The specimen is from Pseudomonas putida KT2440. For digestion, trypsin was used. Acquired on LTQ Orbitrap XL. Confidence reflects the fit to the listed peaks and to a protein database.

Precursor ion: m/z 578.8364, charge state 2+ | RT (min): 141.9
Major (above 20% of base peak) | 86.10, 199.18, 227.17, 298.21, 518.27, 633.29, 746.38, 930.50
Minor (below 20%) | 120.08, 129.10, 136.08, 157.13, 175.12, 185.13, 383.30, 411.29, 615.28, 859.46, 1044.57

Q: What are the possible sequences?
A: LLALLDSGQAR (99%)

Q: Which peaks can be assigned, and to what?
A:
immonium L/I 86.10
int. LA-CO 157.13
y1 175.12
int. LA 185.13
a2 199.18
b2 227.17
b3 298.21
a4 383.30
b4 411.29
y5 518.27
y6-H2O 615.28
y6 633.29
y7 746.38
y8 859.46
y9 930.50

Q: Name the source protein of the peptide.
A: Mannose/glucose ABC transporter-ATP binding subunit (gtsD, Q88P35), residues 255 to 265.

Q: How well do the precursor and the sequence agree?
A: The theoretical m/z is 578.8379, which gives an error of -2.5 ppm.

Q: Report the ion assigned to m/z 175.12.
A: m/z 175.12 is assigned as y1, that is, the last residue (R), charge 1+.

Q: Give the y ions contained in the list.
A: y1, y5, y6, y7, y8 and y9.